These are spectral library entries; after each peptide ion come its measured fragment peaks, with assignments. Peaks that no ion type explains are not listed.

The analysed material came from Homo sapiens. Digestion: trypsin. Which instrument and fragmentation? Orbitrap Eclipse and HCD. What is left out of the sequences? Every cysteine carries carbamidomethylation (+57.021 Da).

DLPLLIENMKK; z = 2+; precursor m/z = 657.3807
pic 543.328 intensité 999 y9^2; pic 201.125 intensité 554 a2; pic 875.507 intensité 398 y7; pic 762.430 intensité 369 y6; pic 129.102 intensité 305 y1-18; pic 147.112 intensité 242 y1; pic 649.334 intensité 220 y5; pic 229.121 intensité 203 b2;
pic 988.602 intensité 174 y8
Match probability: 0.99

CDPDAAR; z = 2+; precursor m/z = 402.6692
pic 175.119 intensité 999 y1; pic 529.278 intensité 849 y5; pic 317.195 intensité 484 y3; pic 158.091 intensité 396 y1-17; pic 432.224 intensité 303 y4; pic 265.141 intensité 222 y5^2; pic 133.042 intensité 185 a1; pic 276.065 intensité 132 b2;
pic 229.128 intensité 129 y2-17; pic 284.125 intensité 118 internal-PDA; pic 248.068 intensité 81 a2
Match probability: 0.95

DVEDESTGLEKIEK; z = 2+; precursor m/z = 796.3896
pic 187.108 intensité 999 a2; pic 215.103 intensité 414 b2; pic 1248.651 intensité 307 y11; pic 1004.578 intensité 304 y9; pic 816.493 intensité 213 y7; pic 689.345 intensité 179 y12^2; pic 245.078 intensité 173 internal-ED; pic 1377.681 intensité 171 y12;
pic 258.146 intensité 170 y2-18; pic 917.539 intensité 165 y8; pic 276.158 intensité 133 y2; pic 147.112 intensité 132 y1; pic 517.340 intensité 123 y4; pic 646.383 intensité 118 y5; pic 1133.608 intensité 118 y10; pic 389.242 intensité 105 y3;
pic 787.377 intensité 95 prec-18^2; pic 1316.630 intensité 88 b12; pic 624.827 intensité 84 y11^2; pic 459.175 intensité 83 b4; pic 344.144 intensité 82 b3; pic 680.338 intensité 81 y12-18^2; pic 130.085 intensité 79 y1-17; pic 588.212 intensité 73 b5;
pic 787.895 intensité 72 prec-17^2
Match probability: 0.99

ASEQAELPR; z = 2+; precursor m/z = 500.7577
pic 585.337 intensité 999 y5; pic 272.173 intensité 657 y2; pic 713.401 intensité 648 y6; pic 514.300 intensité 586 y4; pic 385.257 intensité 462 y3; pic 175.119 intensité 354 y1; pic 255.145 intensité 318 y2-17; pic 217.083 intensité 239 internal-SE;
pic 270.109 intensité 238 b3-18; pic 189.086 intensité 222 internal-SE-28; pic 199.070 intensité 209 internal-SE-18; pic 348.196 intensité 196 y6-18^2; pic 131.081 intensité 157 a2; pic 141.065 intensité 144 b2-18; pic 824.429 intensité 130 y7-18; pic 159.076 intensité 126 b2;
pic 201.088 intensité 122 internal-AE
Match probability: 0.99